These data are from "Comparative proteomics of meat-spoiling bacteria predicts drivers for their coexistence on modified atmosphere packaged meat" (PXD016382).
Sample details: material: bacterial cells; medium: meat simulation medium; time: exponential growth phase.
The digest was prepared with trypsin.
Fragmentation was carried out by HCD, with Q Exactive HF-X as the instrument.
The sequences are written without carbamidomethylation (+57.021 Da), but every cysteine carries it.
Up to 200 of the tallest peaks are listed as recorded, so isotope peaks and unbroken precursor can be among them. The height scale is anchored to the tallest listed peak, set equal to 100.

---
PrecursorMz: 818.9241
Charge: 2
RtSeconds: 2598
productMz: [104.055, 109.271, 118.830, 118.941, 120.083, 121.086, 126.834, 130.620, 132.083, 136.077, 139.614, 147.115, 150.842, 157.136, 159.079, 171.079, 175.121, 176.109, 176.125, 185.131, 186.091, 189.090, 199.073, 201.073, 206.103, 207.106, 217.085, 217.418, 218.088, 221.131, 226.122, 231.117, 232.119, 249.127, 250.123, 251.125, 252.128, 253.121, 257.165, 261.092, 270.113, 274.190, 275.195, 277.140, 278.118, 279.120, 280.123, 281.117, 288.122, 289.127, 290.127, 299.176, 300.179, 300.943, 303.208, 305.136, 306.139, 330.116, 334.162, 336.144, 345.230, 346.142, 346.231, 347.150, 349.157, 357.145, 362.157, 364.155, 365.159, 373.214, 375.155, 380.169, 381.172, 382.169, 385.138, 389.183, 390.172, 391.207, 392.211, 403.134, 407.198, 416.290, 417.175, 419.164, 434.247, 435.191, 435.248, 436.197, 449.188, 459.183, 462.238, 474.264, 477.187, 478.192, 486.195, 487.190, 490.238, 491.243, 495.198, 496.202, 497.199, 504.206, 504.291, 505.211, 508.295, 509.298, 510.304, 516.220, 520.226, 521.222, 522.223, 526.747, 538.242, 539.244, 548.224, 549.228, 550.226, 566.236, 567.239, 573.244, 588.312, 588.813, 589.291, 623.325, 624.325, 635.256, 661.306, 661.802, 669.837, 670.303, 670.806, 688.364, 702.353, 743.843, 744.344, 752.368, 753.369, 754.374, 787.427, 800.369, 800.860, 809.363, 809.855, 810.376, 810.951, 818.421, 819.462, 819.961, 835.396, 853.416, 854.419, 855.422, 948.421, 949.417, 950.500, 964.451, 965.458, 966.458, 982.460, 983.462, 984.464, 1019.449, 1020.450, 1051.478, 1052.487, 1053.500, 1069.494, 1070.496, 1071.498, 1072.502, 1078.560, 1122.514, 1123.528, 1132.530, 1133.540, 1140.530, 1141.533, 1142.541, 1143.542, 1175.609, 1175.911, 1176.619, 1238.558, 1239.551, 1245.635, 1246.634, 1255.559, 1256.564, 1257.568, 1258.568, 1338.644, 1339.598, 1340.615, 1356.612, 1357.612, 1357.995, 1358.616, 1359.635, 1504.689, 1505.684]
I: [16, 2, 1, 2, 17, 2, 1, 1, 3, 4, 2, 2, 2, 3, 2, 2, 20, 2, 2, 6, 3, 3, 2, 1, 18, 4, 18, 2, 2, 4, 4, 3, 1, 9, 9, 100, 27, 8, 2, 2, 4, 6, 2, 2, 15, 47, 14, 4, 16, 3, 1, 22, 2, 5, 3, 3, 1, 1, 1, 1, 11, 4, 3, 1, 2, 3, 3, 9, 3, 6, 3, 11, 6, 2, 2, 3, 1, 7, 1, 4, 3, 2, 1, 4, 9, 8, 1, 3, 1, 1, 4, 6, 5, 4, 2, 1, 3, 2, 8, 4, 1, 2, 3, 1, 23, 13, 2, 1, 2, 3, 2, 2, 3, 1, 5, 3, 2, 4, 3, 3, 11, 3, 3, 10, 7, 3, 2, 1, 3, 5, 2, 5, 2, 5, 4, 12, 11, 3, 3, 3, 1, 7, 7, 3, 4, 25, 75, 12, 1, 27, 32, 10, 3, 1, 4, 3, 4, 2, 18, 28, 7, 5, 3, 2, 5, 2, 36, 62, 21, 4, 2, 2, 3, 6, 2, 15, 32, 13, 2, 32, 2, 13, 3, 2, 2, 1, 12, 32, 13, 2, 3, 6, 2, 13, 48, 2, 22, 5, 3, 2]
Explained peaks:
* 136.08 = imm Y
* 147.12 = y1
* 157.14 = a2
* 185.13 = b2
* 299.18 = b3
* 300.18 = b3 M+1
* 373.21 = y3
* 434.25 = a4
* 435.25 = a4 M+1
* 462.24 = b4
* 474.26 = y4
* 588.31 = y10++
* 588.81 = y10++ M+1
* 589.29 = y5
* 669.84 = y11++
* 688.36 = y6
* 787.43 = y7
* 950.50 = y8
* 1078.56 = y9
* 1175.61 = y10
* 1176.62 = y10 M+1
Best candidate: IANYPQYVVDTPEK (good, 90%)
Modifications: none; Calculated monoisotopic mass: 1635.8144 Da; Precursor error: +11.7 ppm; Intensity explained: 9%; Cleavages seen: 11 of 13; Species: Carnobacterium divergens
Likely also present: MFTDASETEDYAVR [z=2] - y1 175.12, y2 274.19, b2 279.12, y3 345.23, b3 380.17, b4 495.20, y4 508.30, b5 566.24, y5 623.33, y6 752.37, y7 853.42, y8 982.46, y9 1069.49, y10 1140.53, y11 1255.56, y12 1356.61